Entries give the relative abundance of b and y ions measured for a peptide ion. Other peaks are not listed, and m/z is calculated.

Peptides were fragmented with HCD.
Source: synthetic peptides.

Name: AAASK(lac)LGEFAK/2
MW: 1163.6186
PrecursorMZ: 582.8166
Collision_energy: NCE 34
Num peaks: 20
143.081 73 b2
147.113 21 y1
214.119 18 b3
218.150 21 y2
301.151 4 b4
336.190 1 b7²⁺
365.218 33 y3
432.745 9 y7²⁺
476.261 11 y8²⁺
494.261 11 y4
501.267 4 b5
511.779 3 y9²⁺
551.282 90 y5
614.351 1 b6
664.366 100 y6
864.483 39 y7
947.483 1 b9
951.515 68 y8
1022.552 53 y9
1093.589 4 y10

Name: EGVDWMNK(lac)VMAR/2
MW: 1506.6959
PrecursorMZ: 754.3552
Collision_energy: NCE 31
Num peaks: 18
175.119 100 y1
187.071 17 b2
246.156 23 y2
286.140 16 b3
377.197 25 y3
461.236 4 y7²⁺
476.265 21 y4
554.276 6 y8²⁺
587.246 2 b5
661.323 1 y10²⁺
667.299 6 b11²⁺
676.381 12 y5
790.424 35 y6
921.464 48 y7
1107.544 17 y8
1222.571 34 y9
1321.639 6 y10
1333.592 1 b11

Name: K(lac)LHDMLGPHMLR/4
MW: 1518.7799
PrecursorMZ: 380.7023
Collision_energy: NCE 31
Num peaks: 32
175.119 100 y1
226.137 27 b3²⁺
275.158 6 y7³⁺
278.655 37 y4²⁺
283.650 16 b4²⁺
288.203 84 y2
314.207 6 b2
318.839 3 y8³⁺
327.181 58 y5²⁺
355.692 68 y6²⁺
367.855 1 b9³⁺
402.867 80 y10³⁺
405.713 1 b6²⁺
412.234 68 y7²⁺
419.243 92 y3
434.223 18 b7²⁺
440.562 64 y11³⁺
451.266 17 b3
477.754 17 y8²⁺
535.268 16 y9²⁺
556.302 21 y4
566.293 33 b4
603.797 6 y10²⁺
653.355 13 y5
660.339 3 y11²⁺
697.334 13 b5
710.377 25 y6
810.418 1 b6
823.461 16 y7
867.439 21 b7
954.501 6 y8
1069.528 5 y9

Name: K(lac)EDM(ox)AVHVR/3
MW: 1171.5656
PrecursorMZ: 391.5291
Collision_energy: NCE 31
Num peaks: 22
175.119 83 y1
206.127 45 y3²⁺
255.661 10 y4²⁺
274.187 51 y2
291.180 9 y5²⁺
296.618 6 b4²⁺
330.166 19 b2
332.136 1 b5²⁺
364.697 18 y6²⁺
381.671 8 b6²⁺
411.246 100 y3
422.211 34 y7²⁺
445.193 16 b3
450.200 1 b7²⁺
486.732 14 y8²⁺
499.734 1 b8²⁺
510.315 39 y4
581.352 33 y5
592.228 14 b4
663.265 10 b5
728.387 1 y6
762.334 1 b6

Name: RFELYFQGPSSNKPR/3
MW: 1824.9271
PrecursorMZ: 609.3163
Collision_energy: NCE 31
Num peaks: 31
175.119 21 y1
217.113 6 b3²⁺
257.658 1 y4²⁺
272.172 27 y2
301.174 8 y5²⁺
344.690 2 y6²⁺
355.187 8 b5²⁺
393.217 51 y7²⁺
400.267 5 y3
421.728 30 y8²⁺
428.721 7 b6²⁺
433.219 6 b3
485.757 6 y9²⁺
492.751 2 b7²⁺
514.310 19 y4
521.261 3 b8²⁺
546.303 44 b4
601.342 42 y5
613.304 1 b10²⁺
688.374 20 y6
709.367 100 b5
785.426 56 y7
826.415 2 b14²⁺
835.420 2 y14²⁺
842.448 86 y8
856.435 34 b6
970.506 13 y9
984.494 13 b7
1041.515 19 b8
1117.575 6 y10
1426.675 1 b12

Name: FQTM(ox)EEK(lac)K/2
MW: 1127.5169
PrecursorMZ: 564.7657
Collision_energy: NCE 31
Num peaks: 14
147.113 27 y1
276.134 66 b2
347.229 44 y2
376.678 4 y5²⁺
377.182 9 b3
427.202 7 y6²⁺
476.271 14 y3
491.232 5 y7²⁺
605.314 24 y4
653.260 1 b5
752.349 21 y5
782.303 2 b6
853.397 100 y6
981.456 6 y7

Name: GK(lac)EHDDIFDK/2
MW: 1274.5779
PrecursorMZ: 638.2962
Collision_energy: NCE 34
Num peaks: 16
147.113 100 y1
258.145 49 b2
262.140 70 y2
387.187 10 b3
409.208 29 y3
445.206 11 y7²⁺
522.292 8 y4
524.246 8 b4
637.319 7 y5
752.346 21 y6
754.300 60 b6
867.384 47 b7
889.405 29 y7
1014.453 20 b8
1018.448 31 y8
1129.480 20 b9

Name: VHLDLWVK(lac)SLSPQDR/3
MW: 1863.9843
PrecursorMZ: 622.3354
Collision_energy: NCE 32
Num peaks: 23
175.119 87 y1
233.126 4 b4²⁺
237.135 18 b2
290.146 10 y2
301.648 3 y5²⁺
350.219 14 b3
418.204 6 y3
465.246 25 b4
501.764 8 y8²⁺
515.257 55 y4
551.299 7 y9²⁺
578.330 35 b5
602.289 70 y5
644.338 4 y10²⁺
715.373 24 y6
764.409 44 b6
788.430 12 b13²⁺
802.405 100 y7
863.477 39 b7
883.465 8 y14²⁺
1002.521 67 y8
1063.594 6 b8
1150.625 2 b9